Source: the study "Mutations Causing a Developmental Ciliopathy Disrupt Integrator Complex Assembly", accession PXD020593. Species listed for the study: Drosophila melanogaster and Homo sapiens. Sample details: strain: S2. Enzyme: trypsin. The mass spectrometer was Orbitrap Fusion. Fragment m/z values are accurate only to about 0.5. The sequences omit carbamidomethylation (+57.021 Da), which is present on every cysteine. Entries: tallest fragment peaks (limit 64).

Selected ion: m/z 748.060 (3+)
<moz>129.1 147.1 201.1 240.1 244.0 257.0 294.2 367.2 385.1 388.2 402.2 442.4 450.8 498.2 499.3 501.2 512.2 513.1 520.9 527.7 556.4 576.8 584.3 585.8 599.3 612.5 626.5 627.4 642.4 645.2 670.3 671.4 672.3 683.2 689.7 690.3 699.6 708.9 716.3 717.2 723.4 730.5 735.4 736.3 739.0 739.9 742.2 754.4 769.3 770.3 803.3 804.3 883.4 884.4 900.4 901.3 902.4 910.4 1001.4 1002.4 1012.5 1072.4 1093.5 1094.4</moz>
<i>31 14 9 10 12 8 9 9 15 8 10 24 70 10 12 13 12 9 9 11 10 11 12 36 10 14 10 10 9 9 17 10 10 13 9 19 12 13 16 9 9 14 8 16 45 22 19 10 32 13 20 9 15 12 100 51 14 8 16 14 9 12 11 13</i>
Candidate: KQQLTAVGTNEATPSAEQAVAK (confidence 0.99)
Modified residues: none; Share of listed intensity explained: 60%; Protein match: Integrator complex subunit 6 (IntS6, Q9W485); Location: 1262-1283; Species: Drosophila melanogaster; Observed mass: 2241.158 Da; Order not fixed by the main ion series: K1-Q2, T9-E11, E17-Q18, A19-A21
Ion assignments:
y9+	900.4
y9++	450.8
y9+ iso1	901.3
b11++	585.8
b7+	769.3
b2++ or y1-H2O+	129.1
y8+	803.3
p-H2O+++	742.2
b6+	670.3
y7+	716.3
y10+	1001.4
y9-NH3+	883.4
b3+	385.1
y1+	147.1
b7+ iso1	770.3
y14++	708.9
y10++	501.2
y11+	1072.4
b11-H2O++	576.8
b13++	672.3
b2-NH3+	240.1
b4+	498.2
b5+	599.3
b6+ iso1	671.4
y8++	402.2
b3-H2O+	367.2
y8+ iso1	804.3
y7+ iso1	717.2
y6+	645.2
b2+	257.0
b9-NH3+	910.4
y4+	388.2